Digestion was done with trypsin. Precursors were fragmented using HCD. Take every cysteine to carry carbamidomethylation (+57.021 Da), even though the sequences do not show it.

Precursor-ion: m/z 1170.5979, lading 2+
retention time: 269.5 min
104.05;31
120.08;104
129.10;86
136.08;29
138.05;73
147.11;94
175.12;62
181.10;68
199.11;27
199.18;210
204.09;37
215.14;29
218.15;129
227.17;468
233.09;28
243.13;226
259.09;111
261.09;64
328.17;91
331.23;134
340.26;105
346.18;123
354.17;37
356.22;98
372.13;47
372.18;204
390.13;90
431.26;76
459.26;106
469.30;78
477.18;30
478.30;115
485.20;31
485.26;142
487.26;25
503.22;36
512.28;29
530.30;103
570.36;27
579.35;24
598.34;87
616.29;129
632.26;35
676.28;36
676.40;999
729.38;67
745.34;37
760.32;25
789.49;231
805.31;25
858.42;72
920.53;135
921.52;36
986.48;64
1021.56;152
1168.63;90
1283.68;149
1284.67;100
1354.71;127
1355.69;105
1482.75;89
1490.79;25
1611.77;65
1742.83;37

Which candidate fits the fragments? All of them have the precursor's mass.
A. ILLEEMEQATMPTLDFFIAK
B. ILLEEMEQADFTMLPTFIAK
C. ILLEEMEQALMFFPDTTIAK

Answer: B (ILLEEMEQADFTMLPTFIAK). Compare the matched b and y ions: 15 for A, 21 for B and 14 for C.

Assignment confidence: very high
Peak labels:
104.05,imm. M
120.08,imm. F
129.10,y1-H2O
147.11,y1
181.10,internal PT-H2O
199.11,internal PT
199.18,a2
215.14,internal LE-CO
218.15,y2
227.17,b2
233.09,internal TM
243.13,internal LE
259.09,internal EE
261.09,internal EM
328.17,internal TML-H2O
331.23,y3
340.26,b3
346.18,internal TML
354.17,internal LEE-H2O
356.22,internal LLE
372.18,internal LEE
390.13,internal EEM
459.26,internal LPTF
469.30,b4
478.30,y4
485.26,internal LLEE
503.22,internal LEEM
530.30,internal PTFIA
579.35,y5
598.34,b5
676.40,y6
729.38,b6
789.49,y7
858.42,b7
920.53,y8
986.48,b8
1021.56,y9
1168.63,y10
1283.68,y11
1354.71,y12
1482.75,y13
1742.83,y15